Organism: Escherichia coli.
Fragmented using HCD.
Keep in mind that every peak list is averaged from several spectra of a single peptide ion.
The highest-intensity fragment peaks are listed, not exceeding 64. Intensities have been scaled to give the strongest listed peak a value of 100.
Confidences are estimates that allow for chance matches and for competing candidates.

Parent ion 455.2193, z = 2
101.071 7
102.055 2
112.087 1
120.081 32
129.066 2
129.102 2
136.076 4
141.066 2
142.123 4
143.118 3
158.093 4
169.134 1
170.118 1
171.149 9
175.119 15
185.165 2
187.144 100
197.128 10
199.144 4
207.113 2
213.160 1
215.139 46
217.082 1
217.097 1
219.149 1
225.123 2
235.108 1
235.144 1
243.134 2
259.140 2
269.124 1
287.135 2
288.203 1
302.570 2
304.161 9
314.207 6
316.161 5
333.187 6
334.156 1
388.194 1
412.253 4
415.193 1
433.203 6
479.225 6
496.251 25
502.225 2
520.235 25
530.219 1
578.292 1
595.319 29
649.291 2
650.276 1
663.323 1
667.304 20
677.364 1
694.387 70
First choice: ELFSEER, probability 99%
Modified residues: none
Calculated monoisotopic mass: 908.4240 Da
Intensity explained: 35%
Bond coverage: 5 of 6
Order not fixed by the main ion series: E1-L2
Peak annotations:
101.071 7 ?
102.055 2 a1
112.087 1 imm(R-17)
120.081 32 imm(F)
129.066 2 ?
129.102 2 ?
136.076 4 ?
141.066 2 ?
142.123 4 ?
143.118 3 ?
158.093 4 y1-17
169.134 1 ?
170.118 1 ?
171.149 9 ?
175.119 15 y1
185.165 2 ?
187.144 100 ?
197.128 10 ?
199.144 4 ?
207.113 2 ?
213.160 1 ?
215.139 46 a2
217.082 1 ?
217.097 1 ?
219.149 1 ?
225.123 2 b2-18
235.108 1 ?
235.144 1 ?
243.134 2 b2
259.140 2 ?
269.124 1 ?
287.135 2 y2-17
288.203 1 ?
302.570 2 ?
304.161 9 y2
314.207 6 ?
316.161 5 ?
333.187 6 ?
334.156 1 y5^2+
388.194 1 ?
412.253 4 ?
415.193 1 y3-18
433.203 6 y3
479.225 6 ?
496.251 25 ?
502.225 2 y4-18
520.235 25 y4
530.219 1 ?
578.292 1 ?
595.319 29 ?
649.291 2 y5-18
650.276 1 y5-17
663.323 1 ?
667.304 20 y5
677.364 1 ?
694.387 70 ?